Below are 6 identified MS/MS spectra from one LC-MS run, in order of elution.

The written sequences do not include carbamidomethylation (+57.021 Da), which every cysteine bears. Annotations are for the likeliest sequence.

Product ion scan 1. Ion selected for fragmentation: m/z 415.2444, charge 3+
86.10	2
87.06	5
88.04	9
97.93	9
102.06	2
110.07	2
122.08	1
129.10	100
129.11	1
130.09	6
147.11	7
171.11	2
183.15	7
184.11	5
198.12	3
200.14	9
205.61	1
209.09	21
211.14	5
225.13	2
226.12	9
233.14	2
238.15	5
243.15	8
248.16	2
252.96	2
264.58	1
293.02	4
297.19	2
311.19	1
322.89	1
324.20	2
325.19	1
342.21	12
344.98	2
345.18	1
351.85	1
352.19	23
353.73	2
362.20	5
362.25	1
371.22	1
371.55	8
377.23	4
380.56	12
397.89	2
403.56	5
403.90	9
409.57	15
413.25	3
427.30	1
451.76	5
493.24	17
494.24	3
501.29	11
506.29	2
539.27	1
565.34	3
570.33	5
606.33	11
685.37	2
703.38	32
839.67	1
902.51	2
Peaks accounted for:
mz,ion
147.11,y1
248.16,y2
362.20,y3
493.24,y4
606.33,y5
703.38,y6
352.19,y6^2+
902.51,y8
451.76,y8^2+
501.29,y9^2+
565.34,y10^2+
377.23,y10^3+
243.15,b2
342.21,b3
413.25,b4
129.10,y1-H2O
130.09,y1-NH3
345.18,y3-NH3
685.37,y6-H2O
225.13,b2-H2O
226.12,b2-NH3
324.20,b3-H2O
325.19,b3-NH3
198.12,b4-H2O^2+
311.19,b6-NH3^2+
87.06,a1
409.57,prec-NH3^3+
171.11,internal VA
183.15,internal PL-CO
200.14,internal AK
211.14,internal PL
427.30,internal KVAK
86.10,Imm-L/I
Suggested sequence: NKVAKPLMNTK 99%
Molecular formula: C54H98N16O15S
Share of listed intensity explained: 72%
Cleavages seen: 10 of 10
From protein: Vitellogenin (NEMVEDRAFT_v1g205229, A7S177)
Protein's organism: Nematostella vectensis

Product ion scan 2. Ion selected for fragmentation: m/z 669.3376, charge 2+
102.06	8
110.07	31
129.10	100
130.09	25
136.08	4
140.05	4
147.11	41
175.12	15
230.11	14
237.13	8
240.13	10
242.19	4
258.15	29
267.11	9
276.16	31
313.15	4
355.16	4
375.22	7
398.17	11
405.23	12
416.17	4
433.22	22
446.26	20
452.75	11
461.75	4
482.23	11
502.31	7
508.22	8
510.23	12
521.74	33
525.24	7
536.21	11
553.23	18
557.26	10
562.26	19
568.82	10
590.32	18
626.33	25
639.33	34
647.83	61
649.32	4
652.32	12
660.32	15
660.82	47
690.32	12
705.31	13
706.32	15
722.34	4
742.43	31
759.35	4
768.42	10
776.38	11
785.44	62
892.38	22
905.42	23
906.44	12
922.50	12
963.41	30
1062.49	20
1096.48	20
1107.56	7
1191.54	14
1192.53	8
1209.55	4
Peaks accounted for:
mz,ion
147.11,y1
446.26,y4
1096.48,y10
1209.55,y11
242.19,b2
649.32,b5
1191.54,b11
129.10,y1-H2O
130.09,y1-NH3
1192.53,y11-NH3
660.32,prec-H2O^2+
660.82,prec-NH3^2+
102.06,Imm-E
136.08,Imm-Y
Suggested sequence: KIYDEGGEDAIK 90%
Molecular formula: C58H92N14O22
Share of listed intensity explained: 28%
Cleavages seen: 5 of 11
From protein: DnaJ homolog subfamily A member 1 (NEMVEDRAFT_v1g241689, A7RZ26)
Protein's organism: Nematostella vectensis

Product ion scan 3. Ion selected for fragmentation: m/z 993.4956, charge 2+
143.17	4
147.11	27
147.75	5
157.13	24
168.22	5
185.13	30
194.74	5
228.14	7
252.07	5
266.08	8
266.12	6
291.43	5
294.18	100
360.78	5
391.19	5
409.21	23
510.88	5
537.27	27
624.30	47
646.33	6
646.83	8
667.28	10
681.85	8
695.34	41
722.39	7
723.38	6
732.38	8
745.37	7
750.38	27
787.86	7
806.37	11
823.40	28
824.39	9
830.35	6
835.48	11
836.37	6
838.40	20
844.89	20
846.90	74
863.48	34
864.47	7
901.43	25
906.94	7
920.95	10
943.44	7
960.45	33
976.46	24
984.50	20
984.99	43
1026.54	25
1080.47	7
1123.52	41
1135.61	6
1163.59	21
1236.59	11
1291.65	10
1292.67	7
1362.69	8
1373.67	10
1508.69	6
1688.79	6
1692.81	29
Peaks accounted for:
mz,ion
147.11,y1
294.18,y2
409.21,y3
537.27,y5
624.30,y6
695.34,y7
823.40,y8
960.45,y9
1123.52,y10
1236.59,y11
1373.67,y12
787.86,y14^2+
1688.79,y15
844.89,y15^2+
901.43,y16^2+
185.13,b2
750.38,b7
863.48,b8
1026.54,b9
1163.59,b10
1291.65,b11
646.33,b11^2+
1362.69,b12
681.85,b12^2+
1692.81,b16
846.90,b16^2+
391.19,y3-H2O
806.37,y8-NH3
943.44,y9-NH3
836.37,y15-NH3^2+
732.38,b7-H2O
745.37,b14-NH3^2+
838.40,b16-NH3^2+
157.13,a2
722.39,a7
835.48,a8
984.50,prec-H2O^2+
984.99,prec-NH3^2+
228.14,internal LN
266.12,internal HQ
646.83,b11^2+ M+1
Suggested sequence: ALLNNSHLYHQASGADFK 99%
Molecular formula: C88H132N26O27
Share of listed intensity explained: 86%
Cleavages seen: 14 of 17
From protein: Dihydrolipoyl dehydrogenase (NEMVEDRAFT_v1g177276, A7RFT6)
Protein's organism: Nematostella vectensis

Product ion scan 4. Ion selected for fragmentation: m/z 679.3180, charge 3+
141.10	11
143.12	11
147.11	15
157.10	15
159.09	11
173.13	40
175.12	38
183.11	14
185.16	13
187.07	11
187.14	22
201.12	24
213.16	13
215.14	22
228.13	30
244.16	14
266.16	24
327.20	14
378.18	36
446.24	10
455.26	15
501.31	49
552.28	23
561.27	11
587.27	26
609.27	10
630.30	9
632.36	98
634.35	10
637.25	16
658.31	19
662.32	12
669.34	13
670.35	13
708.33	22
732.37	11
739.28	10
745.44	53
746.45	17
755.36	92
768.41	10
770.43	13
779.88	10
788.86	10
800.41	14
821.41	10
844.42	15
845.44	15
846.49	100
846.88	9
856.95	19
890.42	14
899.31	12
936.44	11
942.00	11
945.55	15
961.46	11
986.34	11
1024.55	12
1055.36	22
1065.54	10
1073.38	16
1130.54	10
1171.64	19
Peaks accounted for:
mz,ion
175.12,y1
501.31,y4
632.36,y5
745.44,y6
846.49,y7
945.55,y8
187.07,b2
739.28,b8-H2O
899.31,b9-H2O
986.34,b10-H2O
1073.38,b11-H2O
637.25,b13-H2O^2+
327.20,internal NLV
Suggested sequence: EGASM(ox)GHACSSVTLMNLVR 90%
Molecular formula: C81H138N26O29S3
Share of listed intensity explained: 34%
Cleavages seen: 7 of 18
From protein: Uncharacterized protein (NEMVEDRAFT_v1g246312, A7SN52)
Protein's organism: Nematostella vectensis

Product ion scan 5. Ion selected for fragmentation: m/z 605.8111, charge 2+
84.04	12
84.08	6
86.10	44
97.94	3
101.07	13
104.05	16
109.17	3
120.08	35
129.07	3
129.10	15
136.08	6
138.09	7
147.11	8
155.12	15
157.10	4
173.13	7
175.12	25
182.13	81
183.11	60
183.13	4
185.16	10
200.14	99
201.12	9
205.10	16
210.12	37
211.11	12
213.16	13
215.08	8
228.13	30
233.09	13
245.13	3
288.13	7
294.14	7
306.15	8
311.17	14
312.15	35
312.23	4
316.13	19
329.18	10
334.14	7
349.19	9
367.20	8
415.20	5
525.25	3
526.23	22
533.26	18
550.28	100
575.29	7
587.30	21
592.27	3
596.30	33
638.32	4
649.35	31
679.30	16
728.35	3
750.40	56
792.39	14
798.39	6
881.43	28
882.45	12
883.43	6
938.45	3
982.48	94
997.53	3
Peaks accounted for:
mz,ion
175.12,y1
550.28,y4
649.35,y5
750.40,y6
881.43,y7
982.48,y8
228.13,b2
329.18,b3
533.26,y4-NH3
210.12,b2-H2O
211.11,b2-NH3
311.17,b3-H2O
312.15,b3-NH3
101.07,a1
200.14,a2
596.30,prec-H2O^2+
173.13,internal VT-CO
183.11,internal VT-H2O
201.12,internal VT
205.10,internal TM-CO
215.08,internal TM-H2O
233.09,internal TM
245.13,internal PF
316.13,internal TMT-H2O
334.14,internal TMT
84.04,Imm-Q-NH3
104.05,Imm-M
120.08,Imm-F
Suggested sequence: QVTMTVPFMR picked at isotope +1 90%
Molecular formula: C53H88N14O14S2
Share of listed intensity explained: 68%
Cleavages seen: 6 of 9

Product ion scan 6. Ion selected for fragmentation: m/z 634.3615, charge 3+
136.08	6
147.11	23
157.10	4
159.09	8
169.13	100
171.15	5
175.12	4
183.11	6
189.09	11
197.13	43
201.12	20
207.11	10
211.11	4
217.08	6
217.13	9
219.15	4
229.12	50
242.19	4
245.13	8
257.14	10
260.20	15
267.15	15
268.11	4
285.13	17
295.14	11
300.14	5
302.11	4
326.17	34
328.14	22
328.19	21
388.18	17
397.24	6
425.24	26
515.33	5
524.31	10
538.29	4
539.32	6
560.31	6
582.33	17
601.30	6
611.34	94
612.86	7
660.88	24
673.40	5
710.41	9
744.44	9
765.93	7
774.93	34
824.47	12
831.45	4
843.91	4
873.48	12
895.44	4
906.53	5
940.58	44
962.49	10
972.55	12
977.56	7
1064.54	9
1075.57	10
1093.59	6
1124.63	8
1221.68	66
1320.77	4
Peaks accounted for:
mz,ion
147.11,y1
260.20,y2
906.53,y7
977.56,y8
1124.63,y9
1221.68,y10
611.34,y10^2+
660.88,y11^2+
710.41,y12^2+
774.93,y13^2+
824.47,y14^2+
582.33,y15^3+
157.10,b2
242.19,y2-H2O
765.93,y13-H2O^2+
326.17,internal PVE
328.19,internal VEV
425.24,internal VPVE
524.31,internal PVEVV
136.08,Imm-Y
Suggested sequence: GVPVEVVPFAYRPVMLK 99%
Molecular formula: C91H145N21O21S
Share of listed intensity explained: 43%
Cleavages seen: 11 of 16
From protein: Ribose-5-phosphate isomerase (NEMVEDRAFT_v1g247895, A7SX61)
Protein's organism: Nematostella vectensis

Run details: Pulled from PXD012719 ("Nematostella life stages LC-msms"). Organism: Nematostella vectensis. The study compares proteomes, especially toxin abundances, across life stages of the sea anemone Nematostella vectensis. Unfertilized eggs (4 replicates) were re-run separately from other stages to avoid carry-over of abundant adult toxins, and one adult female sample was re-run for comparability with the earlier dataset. The enzyme used for digestion was trypsin. The measurements used Q Exactive as the mass spectrometer and HCD for fragmentation.